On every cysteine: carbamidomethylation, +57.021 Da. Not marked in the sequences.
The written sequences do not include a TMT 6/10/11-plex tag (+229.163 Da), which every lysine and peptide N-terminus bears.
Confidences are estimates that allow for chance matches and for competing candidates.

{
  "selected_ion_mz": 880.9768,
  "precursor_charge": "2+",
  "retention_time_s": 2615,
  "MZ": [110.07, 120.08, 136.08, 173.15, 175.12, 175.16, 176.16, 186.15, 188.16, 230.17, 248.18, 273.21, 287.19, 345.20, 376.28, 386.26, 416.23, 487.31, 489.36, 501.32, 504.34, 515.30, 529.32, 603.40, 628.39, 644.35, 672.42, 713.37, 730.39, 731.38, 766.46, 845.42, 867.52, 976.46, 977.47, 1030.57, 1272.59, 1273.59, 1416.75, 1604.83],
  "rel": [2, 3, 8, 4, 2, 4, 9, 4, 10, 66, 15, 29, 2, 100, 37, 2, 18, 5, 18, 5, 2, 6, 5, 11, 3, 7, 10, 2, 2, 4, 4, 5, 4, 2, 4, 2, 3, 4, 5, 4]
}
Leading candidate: N(deam)AVESYTYNIK 99%
Modifications: deamidation on N1 | Mass error: -0.4 ppm | Matched intensity: 71% | Bond coverage: 10 of 10 | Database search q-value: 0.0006 | Observed mass: 1759.939 Da | Order not fixed by the main ion series: none
Peak identities: 376.28 = y(1) | 489.36 = y(2) | 603.40 = y(3) | 766.46 = y(4) | 867.52 = y(5) | 1030.57 = y(6) | 1416.75 = y(10) | 345.20 = b(1) | 416.23 = b(2) | 515.30 = b(3) | 644.35 = b(4) | 731.38 = b(5) | 1272.59 = b(9) | 713.37 = b(5)-H2O | 977.47 = b(7)-H2O | 487.31 = a(3) | 136.08 = imm. Y | 230.17 = cleaved tag | 1273.59 = b(9) M+1

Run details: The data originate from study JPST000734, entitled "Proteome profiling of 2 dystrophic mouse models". The sample under study is from Mus musculus. Sample conditions: strain: C57BL/6 background; material: tibialis anterior muscle; health: mixed: healthy and Duchenne muscular dystrophy models; time: 80 weeks of age; multiplexed genotypes: wild type, mdx, mdx52 (3 mice each); fraction: IEF fraction 26. The proteins had been digested by trypsin. Tandem mass spectra were obtained on Q Exactive by means of HCD fragmentation.